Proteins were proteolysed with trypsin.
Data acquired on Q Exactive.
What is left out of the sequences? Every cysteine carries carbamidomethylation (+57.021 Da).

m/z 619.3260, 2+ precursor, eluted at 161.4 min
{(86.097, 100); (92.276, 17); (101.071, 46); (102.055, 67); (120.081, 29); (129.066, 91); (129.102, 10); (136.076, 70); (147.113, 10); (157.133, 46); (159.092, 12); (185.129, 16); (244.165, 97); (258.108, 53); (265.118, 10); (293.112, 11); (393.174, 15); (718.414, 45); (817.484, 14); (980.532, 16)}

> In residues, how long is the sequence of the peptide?
A total of 11 residues.

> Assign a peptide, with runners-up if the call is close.
GAEYVVDFLPK
How sure: high

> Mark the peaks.
m/z 86.097: imm. L/I
m/z 244.165: y2+
m/z 129.066: b2+
m/z 136.076: imm. Y
m/z 102.055: imm. E
m/z 258.108: b3+
m/z 101.071: a2+
m/z 718.414: y6+
m/z 120.081: imm. F
m/z 817.484: y7+
m/z 293.112: internal-EY
m/z 147.113: y1+
m/z 265.118: internal-EY-CO
m/z 129.102: y1-H2O+

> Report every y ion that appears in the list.
y1, y2, y6 and y7.

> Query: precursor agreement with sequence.
Taking 619.3268 as the calculated m/z, the error equals -1.3 ppm.